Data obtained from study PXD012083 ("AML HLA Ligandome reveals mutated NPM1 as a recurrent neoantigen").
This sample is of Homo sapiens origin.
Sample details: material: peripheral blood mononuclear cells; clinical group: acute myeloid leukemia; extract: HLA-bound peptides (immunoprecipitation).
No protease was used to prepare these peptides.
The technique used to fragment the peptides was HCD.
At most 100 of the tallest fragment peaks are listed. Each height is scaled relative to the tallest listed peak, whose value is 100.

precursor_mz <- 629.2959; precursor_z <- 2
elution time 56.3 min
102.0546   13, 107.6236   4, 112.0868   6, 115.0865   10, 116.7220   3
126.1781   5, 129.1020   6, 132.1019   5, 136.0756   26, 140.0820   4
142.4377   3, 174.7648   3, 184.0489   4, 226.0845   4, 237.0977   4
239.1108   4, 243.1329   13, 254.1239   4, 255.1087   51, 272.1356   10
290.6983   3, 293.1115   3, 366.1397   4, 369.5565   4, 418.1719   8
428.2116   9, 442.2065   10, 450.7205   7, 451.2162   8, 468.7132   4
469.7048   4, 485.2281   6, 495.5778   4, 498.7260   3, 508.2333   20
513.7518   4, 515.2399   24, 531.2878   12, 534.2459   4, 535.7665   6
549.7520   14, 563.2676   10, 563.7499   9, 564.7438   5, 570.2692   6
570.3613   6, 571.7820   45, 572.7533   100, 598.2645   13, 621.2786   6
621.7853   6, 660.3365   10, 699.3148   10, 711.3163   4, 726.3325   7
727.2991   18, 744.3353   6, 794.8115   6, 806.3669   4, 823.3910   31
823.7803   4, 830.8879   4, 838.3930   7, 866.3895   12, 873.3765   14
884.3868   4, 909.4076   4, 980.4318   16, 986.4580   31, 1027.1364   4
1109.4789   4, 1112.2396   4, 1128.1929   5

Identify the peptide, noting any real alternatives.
{"DRYYERNEL": "99%"}

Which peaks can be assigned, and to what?
E immonium = 102.0546 | R-NH3 immonium = 112.0868 | y1 = 132.1019 | Y immonium = 136.0756 | y2-H2O = 243.1329 | b2-H2O = 254.1239 | b2-NH3 = 255.1087 | b2 = 272.1356 | int(YE) = 293.1115 | b3-NH3 = 418.1719 | b6(2+) = 442.2065 | y4 = 531.2878 | y8-NH3(2+) = 563.2676 | b8(2+) = 563.7499 | a4 = 570.2692 | y8(2+) = 571.7820 | b4 = 598.2645 | y5 = 660.3365 | a5 = 699.3148 | b5 = 727.2991 | y6-NH3 = 806.3669 | y6 = 823.3910 | b7-NH3 = 980.4318 | y7 = 986.4580

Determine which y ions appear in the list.
y1, y4, y5, y6, y7 and y8.

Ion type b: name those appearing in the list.
b2, b4, b5, b6 and b8.

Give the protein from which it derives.
RNA-binding protein 27 (RBM27, Q9P2N5), residues 147 to 155.

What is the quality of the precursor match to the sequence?
Calc. m/z 629.2966, error -1.0 ppm.